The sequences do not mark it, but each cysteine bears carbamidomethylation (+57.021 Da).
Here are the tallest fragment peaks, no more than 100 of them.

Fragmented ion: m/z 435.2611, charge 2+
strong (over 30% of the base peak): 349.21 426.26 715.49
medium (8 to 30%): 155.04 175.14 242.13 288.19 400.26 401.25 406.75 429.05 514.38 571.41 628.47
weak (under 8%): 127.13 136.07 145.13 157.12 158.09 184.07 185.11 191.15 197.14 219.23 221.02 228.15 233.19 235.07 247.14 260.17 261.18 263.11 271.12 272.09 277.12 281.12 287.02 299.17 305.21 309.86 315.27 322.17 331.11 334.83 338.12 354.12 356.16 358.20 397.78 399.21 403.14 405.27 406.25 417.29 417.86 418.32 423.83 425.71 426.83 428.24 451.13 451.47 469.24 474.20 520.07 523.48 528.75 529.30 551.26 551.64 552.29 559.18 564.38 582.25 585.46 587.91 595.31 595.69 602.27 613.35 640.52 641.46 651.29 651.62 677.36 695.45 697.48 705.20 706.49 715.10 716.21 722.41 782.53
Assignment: GPSGGLLLR
Certainty: confident
PTMs: none; Chemical formula: C38H68N12O11; Monoisotopic mass: 868.5131 Da; Precursor mass error: -6.2 ppm; Matched intensity: 69%; Backbone bonds with an ion: 8 of 8; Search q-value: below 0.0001; Organism: Prymnesium parvum; Residues whose order the peaks leave open: none
Assignments:
* 127.13 = a2
* 155.04 = b2
* 157.12 = y1-H2O
* 175.14 = y1
* 242.13 = b3
* 281.12 = b4-H2O
* 288.19 = y2
* 299.17 = b4
* 338.12 = b5-H2O
* 349.21 = y7-H2O(2+)
* 356.16 = b5
* 358.20 = y7(2+)
* 401.25 = y3
* 406.75 = y8(2+)
* 426.26 = prec-H2O(2+)
* 469.24 = b6
* 514.38 = y4
* 571.41 = y5
* 582.25 = b7
* 628.47 = y6
* 695.45 = b8
* 697.48 = y7-H2O
* 715.49 = y7

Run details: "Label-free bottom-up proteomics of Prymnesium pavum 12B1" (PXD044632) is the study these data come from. The analysed material came from Prymnesium parvum. Recorded for this sample: strain: 12B1; material: lyophilized cell pellet; extract: tryptic peptides (urea/SDS lysate). Protein cleavage by trypsin. MS/MS on Orbitrap Fusion, fragmentation by CID. Fragments were measured at unit resolution, so match them within 0.5 m/z.